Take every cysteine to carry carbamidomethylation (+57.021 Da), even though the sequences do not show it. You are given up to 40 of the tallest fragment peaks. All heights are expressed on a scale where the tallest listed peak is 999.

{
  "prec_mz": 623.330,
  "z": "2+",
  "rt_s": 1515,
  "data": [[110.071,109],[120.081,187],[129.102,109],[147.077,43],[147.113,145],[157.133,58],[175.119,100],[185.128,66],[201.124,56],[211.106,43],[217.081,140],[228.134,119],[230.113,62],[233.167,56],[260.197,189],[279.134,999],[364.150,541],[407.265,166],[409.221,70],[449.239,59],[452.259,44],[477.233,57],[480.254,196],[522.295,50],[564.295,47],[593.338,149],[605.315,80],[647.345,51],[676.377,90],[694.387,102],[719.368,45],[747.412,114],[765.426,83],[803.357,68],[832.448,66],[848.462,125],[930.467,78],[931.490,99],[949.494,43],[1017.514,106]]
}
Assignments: 279.134 (y2); 409.221 (b4); 480.254 (b5); 593.338 (b6); 694.387 (b7); 765.426 (b8); 676.377 (b7-18); 747.412 (b8-18); 848.462 (b9-18); 949.494 (b10-18); 452.259 (a5); 157.133 (int AL-28); 185.128 (int AL); 201.124 (int VT); 110.071 (imm. H)
Assignment: AVTHALTATTPY
Confidence: high
Other possibilities: none in contention
Modified residues: none
Monoisotopic mass: 1244.6401 Da
Bonds covered: 6 of 11
From protein: D-beta-hydroxybutyrate dehydrogenase, mitochondrial (BDH1, Q02337)
Protein positions: 302-313
Organism: Bos taurus
Neutral mass: 1244.645 Da
Peptide ends: one end was not made by the enzyme

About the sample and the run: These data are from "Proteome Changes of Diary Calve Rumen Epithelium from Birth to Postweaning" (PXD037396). Origin (species): Bos taurus. Conditions of this sample: strain: Holstein; material: rumen epithelium. The digestion used trypsin. Instrument and fragmentation method: Q Exactive HF, HCD.